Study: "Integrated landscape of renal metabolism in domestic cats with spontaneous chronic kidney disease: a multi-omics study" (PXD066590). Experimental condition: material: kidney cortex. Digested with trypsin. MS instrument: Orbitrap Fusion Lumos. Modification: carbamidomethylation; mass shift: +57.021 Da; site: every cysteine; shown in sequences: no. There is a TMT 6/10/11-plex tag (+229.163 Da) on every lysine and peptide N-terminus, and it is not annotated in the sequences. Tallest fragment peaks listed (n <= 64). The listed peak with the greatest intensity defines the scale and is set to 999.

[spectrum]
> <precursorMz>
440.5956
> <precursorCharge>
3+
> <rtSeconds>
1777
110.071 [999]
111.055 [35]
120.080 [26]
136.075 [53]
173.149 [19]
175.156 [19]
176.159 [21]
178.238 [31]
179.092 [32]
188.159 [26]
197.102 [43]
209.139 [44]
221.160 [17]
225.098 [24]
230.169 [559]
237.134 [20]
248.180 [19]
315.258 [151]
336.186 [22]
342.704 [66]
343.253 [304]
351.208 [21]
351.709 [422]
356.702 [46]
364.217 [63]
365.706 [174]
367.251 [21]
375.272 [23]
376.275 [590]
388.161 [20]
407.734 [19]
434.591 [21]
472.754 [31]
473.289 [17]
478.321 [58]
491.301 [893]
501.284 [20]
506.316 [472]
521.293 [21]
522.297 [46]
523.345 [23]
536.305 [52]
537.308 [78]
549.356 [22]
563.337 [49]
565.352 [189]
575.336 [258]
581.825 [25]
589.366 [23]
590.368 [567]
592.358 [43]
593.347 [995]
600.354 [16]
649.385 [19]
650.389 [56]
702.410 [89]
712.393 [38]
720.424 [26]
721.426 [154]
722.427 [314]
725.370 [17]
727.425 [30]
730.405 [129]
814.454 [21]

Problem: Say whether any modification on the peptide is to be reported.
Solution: Negative.

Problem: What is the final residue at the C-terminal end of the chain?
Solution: K, that is, lysine.

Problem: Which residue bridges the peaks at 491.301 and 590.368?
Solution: gap=99.067; residue=valine (V); residue mass=99.068

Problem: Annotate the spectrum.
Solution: 376.275 is y1 +K; 491.301 is y2 +D; 590.368 is y3 +V; 343.253 is b1 +L; 730.405 is b4 +NLC; 473.289 is y2-H2O; 712.393 is b4-H2O; 315.258 is a1; 702.410 is a4; 434.591 is prec-H2O(3+); 388.161 is NLC internal; 230.169 is cleaved tag

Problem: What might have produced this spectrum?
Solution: LNLCVDK
How sure: strong, 90%

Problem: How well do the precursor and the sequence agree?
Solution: By calculation the m/z is 440.5968, which means an error of -2.6 ppm.

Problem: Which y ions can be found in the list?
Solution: y1, y2 and y3.